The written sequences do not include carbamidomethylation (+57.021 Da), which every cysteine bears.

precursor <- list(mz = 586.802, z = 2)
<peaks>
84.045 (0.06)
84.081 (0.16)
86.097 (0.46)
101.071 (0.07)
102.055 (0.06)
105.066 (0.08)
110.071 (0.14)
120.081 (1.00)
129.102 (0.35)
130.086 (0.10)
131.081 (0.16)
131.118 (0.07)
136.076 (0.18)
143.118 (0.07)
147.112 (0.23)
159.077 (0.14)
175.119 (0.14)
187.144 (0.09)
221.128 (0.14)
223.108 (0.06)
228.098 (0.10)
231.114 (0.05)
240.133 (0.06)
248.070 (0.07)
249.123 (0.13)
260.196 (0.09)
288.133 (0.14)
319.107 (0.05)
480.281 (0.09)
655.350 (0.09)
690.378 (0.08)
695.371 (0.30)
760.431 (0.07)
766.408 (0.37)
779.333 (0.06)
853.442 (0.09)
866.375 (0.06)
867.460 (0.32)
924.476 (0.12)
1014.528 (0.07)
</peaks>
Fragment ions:
ion	m/z
y1+ +K	147.11
y2+ +L	260.20
y4+ +GY	480.28
y6+ +SQ	695.37
y7+ +A	766.41
y8+ +T	867.46
y9+ +F	1014.53
b2+ +GT	159.08
y1-H2O+	129.10
y1-NH3+	130.09
b3-H2O+	288.13
a2+	131.08
TF-CO internal	221.13
TF-H2O internal	231.11
TF internal	249.12
imm(Q-NH3)	84.05
imm(K-NH3)	84.08
imm(L/I)	86.10
imm(Q)	101.07
imm(F)	120.08
imm(Y)	136.08
Proposed sequence: GTFTASQGYLK (0.99)
Elemental formula: C53H81N13O17; Theoretical neutral mass: 1171.5873 Da; Intensity explained: 75%; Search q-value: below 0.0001; Taxon: Nasonia vitripennis; Residues the ladder does not order: G1-T2, S6-Q7, G8-Y9

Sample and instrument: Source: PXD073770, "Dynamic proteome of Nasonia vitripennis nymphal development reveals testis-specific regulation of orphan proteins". The origin of the sample is Nasonia vitripennis. Proteins were cut into peptides with trypsin. Analysis was carried out on Q Exactive HF.